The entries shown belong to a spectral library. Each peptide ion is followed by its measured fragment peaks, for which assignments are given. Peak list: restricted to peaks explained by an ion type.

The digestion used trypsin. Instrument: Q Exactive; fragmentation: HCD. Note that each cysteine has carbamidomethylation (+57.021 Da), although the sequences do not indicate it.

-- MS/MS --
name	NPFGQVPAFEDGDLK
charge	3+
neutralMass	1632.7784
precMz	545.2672
质荷比	相对强度 (%)	归属
120.081	100	F immonium
129.102	21	y1-H2O
130.086	11	y1-NH3
147.113	26	y1
184.108	6	a2
212.103	11	b2
260.197	59	y2
268.166	36	internal VPA
288.083	12	internal DGD
316.166	7	internal PAF
333.156	11	internal FGQ
341.162	16	b3-H2O
342.141	11	b3-NH3
359.171	20	b3
399.168	9	b4-NH3
416.192	14	b4
417.126	10	internal EDGD
430.210	23	internal PFGQ
432.246	32	y4
445.208	8	internal PAFE
496.237	14	y9^2+
526.241	6	b5-H2O
527.225	38	b5-NH3
529.281	13	internal PFGQV
547.273	40	y5
560.236	5	internal PAFED
615.322	15	a6
626.295	27	b6-NH3
643.320	74	b6
658.305	13	y6-H2O
676.315	43	y6
811.407	10	b8
823.383	62	y7
894.420	40	y8
991.474	33	y9
Probability correct: 0.99

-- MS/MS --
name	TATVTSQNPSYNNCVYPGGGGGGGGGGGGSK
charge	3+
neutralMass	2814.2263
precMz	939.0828
质荷比	相对强度 (%)	归属
201.124	2	internal TV
212.104	3	internal NP
216.099	2	internal SQ
229.093	2	internal NN
256.130	8	b3-H2O
260.107	2	internal CV
269.124	2	internal PGGG
274.141	5	b3
278.116	2	internal YN
330.144	2	internal SQN
355.198	5	b4-H2O
373.209	4	b4
374.152	1	internal NCV
405.211	2	y5
456.247	4	b5-H2O
474.261	9	b5
508.233	44	y15^2+
519.251	4	y7
543.273	2	b6-H2O
561.286	2	b6
589.766	12	y16^2+
633.299	4	y9
671.339	4	b7-H2O
689.355	2	b7
690.319	7	y10
736.275	5	internal PSYNNC
747.341	6	y11
785.379	4	b8-H2O
786.369	4	b8-NH3
803.393	6	b8
804.367	9	y12
861.386	12	y13
900.385	2	y14-H2O
918.404	19	y14
949.411	2	y22-H2O^2+
997.451	6	y15-H2O
998.433	6	y15-NH3
1015.460	100	y15
1178.524	26	y16
1277.582	4	y17
1437.615	3	y18
Probability correct: 0.99

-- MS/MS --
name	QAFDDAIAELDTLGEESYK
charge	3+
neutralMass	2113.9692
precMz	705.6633
质荷比	相对强度 (%)	归属
147.113	9	y1
159.076	21	internal DA-CO
173.092	8	internal AE-CO
185.129	6	internal AI
187.071	37	internal DA
187.144	13	internal TL-CO
197.128	7	internal TL-H2O
199.071	6	internal DT-H2O
201.087	42	internal AE
201.123	9	internal LD-CO
215.139	13	internal TL
217.081	8	internal DT
229.118	10	internal LD
243.134	6	internal EL
263.103	8	internal FD
302.099	6	internal DDA
310.176	15	y2
314.171	8	internal IAE
316.114	8	internal GEE
378.130	8	internal FDD
397.208	19	y3
429.199	14	internal AELD
449.165	8	internal AFDD
462.193	7	b4
526.251	19	y4
560.200	16	b5-NH3
630.251	18	b6-H2O
631.241	21	b6-NH3
633.295	9	y11-H2O^2+
648.262	29	b6
655.289	12	y5
712.315	100	y6
743.336	15	b7-H2O
761.346	22	b7
814.373	9	b8-H2O
815.364	9	b8-NH3
825.398	25	y7
832.383	12	b8
926.446	27	y8
943.416	11	b9-H2O
961.428	14	b9
1023.457	12	y9-H2O
1041.474	42	y9
1136.543	6	y10-H2O
1154.562	14	y10
1283.606	6	y11
1354.641	6	y12
Probability correct: 0.99

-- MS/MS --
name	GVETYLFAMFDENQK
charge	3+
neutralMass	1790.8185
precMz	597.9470
质荷比	相对强度 (%)	归属
129.103	100	a2
136.076	39	Y immonium
157.098	25	b2
191.119	8	internal FA-CO
219.115	11	internal FA
233.166	8	internal LF-CO
235.110	9	internal FD-CO
237.125	19	internal TY-CO
249.162	15	internal YL-CO
251.122	17	y4-NH3^2+
257.162	10	y2-H2O
258.146	24	a3
261.162	12	internal LF
263.104	19	internal FD
265.119	17	internal TY
275.171	10	y2
277.156	16	internal YL
372.189	13	y3-NH3
389.215	29	y3
500.250	13	y4-H2O
518.262	42	y4
532.244	9	b5-H2O
633.286	78	y5
763.328	14	y6-NH3
780.355	90	y6
792.398	11	b7-H2O
911.393	35	y7
982.432	27	y8
1129.506	14	y9
Probability correct: 0.99